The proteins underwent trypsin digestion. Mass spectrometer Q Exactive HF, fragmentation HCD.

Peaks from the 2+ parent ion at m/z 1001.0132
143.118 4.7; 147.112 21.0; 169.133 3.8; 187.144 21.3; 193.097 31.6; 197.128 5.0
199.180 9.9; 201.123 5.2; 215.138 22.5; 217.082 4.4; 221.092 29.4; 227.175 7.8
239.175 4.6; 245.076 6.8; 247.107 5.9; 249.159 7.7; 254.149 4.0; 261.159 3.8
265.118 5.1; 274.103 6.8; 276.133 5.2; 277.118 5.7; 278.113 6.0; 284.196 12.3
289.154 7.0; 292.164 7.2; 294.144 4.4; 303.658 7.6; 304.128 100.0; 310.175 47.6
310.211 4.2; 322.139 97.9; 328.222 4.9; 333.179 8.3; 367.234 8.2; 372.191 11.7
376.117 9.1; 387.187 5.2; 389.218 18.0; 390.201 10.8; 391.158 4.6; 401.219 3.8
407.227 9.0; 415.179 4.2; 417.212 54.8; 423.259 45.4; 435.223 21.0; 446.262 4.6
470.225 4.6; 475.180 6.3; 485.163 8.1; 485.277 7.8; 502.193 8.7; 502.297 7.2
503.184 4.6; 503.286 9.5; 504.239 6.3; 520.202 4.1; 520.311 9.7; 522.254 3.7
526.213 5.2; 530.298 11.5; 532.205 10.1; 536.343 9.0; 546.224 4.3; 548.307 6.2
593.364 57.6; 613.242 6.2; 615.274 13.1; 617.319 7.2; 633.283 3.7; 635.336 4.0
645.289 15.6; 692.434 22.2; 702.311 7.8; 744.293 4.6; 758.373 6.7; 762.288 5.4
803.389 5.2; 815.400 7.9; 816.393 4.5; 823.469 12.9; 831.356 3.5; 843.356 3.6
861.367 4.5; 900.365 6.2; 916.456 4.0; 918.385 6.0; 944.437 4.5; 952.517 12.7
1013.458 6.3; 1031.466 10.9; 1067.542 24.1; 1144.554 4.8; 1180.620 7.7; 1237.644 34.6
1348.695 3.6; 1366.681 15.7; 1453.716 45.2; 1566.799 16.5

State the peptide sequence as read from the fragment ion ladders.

Neutral mass 2000.012 Da (precursor m/z 1001.0132, 2+).

y ions: C-terminus first, starting mass water plus a proton (19.018):
y1 147.112: +128.094 = K
y2 310.175: +163.063 = Y
y3 423.259: +113.084 = L/I
y4 536.343: +113.084 = L/I
y5 593.364: +57.021 = G
y6 692.434: +99.070 = V
y7 823.469: +131.035 = M
y8 952.517: +129.048 = E
y9 1067.542: +115.025 = D
y10 1180.620: +113.078 = L/I
y11 1237.644: +57.024 = G
y12 1366.681: +129.037 = E
y13 1453.716: +87.035 = S
y14 1566.799: +113.083 = L/I
What remains between the final y ion and the whole peptide (MH+)? 434.22 = residues not identified by this step

Starting from a proton (1.007), the b series reads from the N-terminus:
b2 221.092: +220.085 = a gap that could be G + Y
b3 322.139: +101.047 = T
b4 435.223: +113.084 = L/I
b5 548.307: +113.084 = L/I
b6 635.336: +87.029 = S

Reading, N- to C-terminus: (220.085 Da)TLLSEGLDEMVGLLYK (unresolved stretches are given as masses). Read L as L or I.

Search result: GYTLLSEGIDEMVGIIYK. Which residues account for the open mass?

GY weighs 220.085, for the gap of 220.085.
Peptide mass: 2000.018 Da (calculated).

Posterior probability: 99%
Peak annotations: 147.112 is y1, 187.144 is int(TL-28), 193.097 is a2, 197.128 is int(TL-18), 199.180 is int(LL-28), 201.123 is int(LS), 215.138 is int(TL), 217.082 is int(SE), 221.092 is b2, 227.175 is int(LL), 245.076 is int(DE), 247.107 is int(YT-18), 265.118 is int(YT), 274.103 is int(SEG), 284.196 is int(GII), 292.164 is y2-18, 294.144 is a3, 304.128 is b3-18, 310.175 is y2, 310.211 is int(TLL-18), 322.139 is b3, 328.222 is int(TLL), 376.117 is int(DEM), 387.187 is int(LSEG), 401.219 is int(MVGI), 407.227 is a4, 415.179 is int(EGID), 417.212 is b4-18, 423.259 is y3, 435.223 is b4, 520.311 is a5, 530.298 is b5-18, 536.343 is y4, 548.307 is b5, 593.364 is y5, 617.319 is b6-18, 635.336 is b6, 692.434 is y6, 803.389 is b8-18, 823.469 is y7, 952.517 is y8, 1067.542 is y9, 1180.620 is y10, 1237.644 is y11, 1366.681 is y12, 1453.716 is y13, 1566.799 is y14